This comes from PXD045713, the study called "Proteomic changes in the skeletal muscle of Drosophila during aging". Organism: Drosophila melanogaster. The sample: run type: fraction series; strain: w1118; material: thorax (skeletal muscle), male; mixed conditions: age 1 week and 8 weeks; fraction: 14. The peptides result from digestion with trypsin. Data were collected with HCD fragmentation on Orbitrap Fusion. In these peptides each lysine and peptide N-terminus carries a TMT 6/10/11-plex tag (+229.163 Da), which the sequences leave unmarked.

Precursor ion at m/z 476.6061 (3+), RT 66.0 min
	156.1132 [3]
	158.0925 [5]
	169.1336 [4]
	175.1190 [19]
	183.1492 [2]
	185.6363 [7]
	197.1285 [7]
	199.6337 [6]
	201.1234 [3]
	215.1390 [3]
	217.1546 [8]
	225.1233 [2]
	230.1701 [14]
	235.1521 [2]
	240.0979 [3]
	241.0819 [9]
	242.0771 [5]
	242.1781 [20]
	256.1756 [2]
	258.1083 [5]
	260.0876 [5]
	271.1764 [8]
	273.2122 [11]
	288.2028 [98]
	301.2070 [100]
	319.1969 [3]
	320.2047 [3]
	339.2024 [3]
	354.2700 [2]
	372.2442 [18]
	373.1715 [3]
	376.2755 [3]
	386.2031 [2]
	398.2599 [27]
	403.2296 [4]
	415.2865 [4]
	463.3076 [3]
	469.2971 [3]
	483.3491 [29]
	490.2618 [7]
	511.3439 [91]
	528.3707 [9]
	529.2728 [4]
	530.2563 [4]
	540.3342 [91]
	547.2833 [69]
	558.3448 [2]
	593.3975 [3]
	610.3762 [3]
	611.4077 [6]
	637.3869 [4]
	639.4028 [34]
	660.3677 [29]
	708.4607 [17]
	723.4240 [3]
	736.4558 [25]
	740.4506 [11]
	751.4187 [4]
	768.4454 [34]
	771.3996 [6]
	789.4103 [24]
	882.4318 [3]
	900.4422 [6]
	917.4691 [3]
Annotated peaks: 158.0925 is y1-NH3; 175.1190 is y1; 230.1701 is intact tag; 240.0979 is QE-H2O internal; 242.0771 is GSD-H2O internal; 258.1083 is QE internal; 260.0876 is GSD internal; 271.1764 is y2-NH3; 273.2122 is a1; 288.2028 is y2; 301.2070 is b1; 339.2024 is PIQ internal; 373.1715 is LGSD internal; 386.2031 is y3-NH3; 398.2599 is b2; 403.2296 is y3; 483.3491 is a3; 490.2618 is y4; 511.3439 is b3; 529.2728 is y5-H2O; 530.2563 is y5-NH3; 547.2833 is y5; 611.4077 is a4; 639.4028 is b4; 660.3677 is y6; 740.4506 is a5; 751.4187 is b5-NH3; 768.4454 is b5; 771.3996 is y7-H2O; 789.4103 is y7; 900.4422 is y8-NH3; 917.4691 is y8
Potential peptides:
* APIQELGSDLR | high
Mods: only the fixed ones | Chemical formula: C59[13C]4H107N16[15N]O20 | Calculated monoisotopic mass: 1426.7983 Da | Error: -1.3 ppm | Intensity explained: 71% | From protein: Rhea, isoform B (rhea, Q9VSL8) | Organism: Drosophila melanogaster | Residues the ladder does not order: none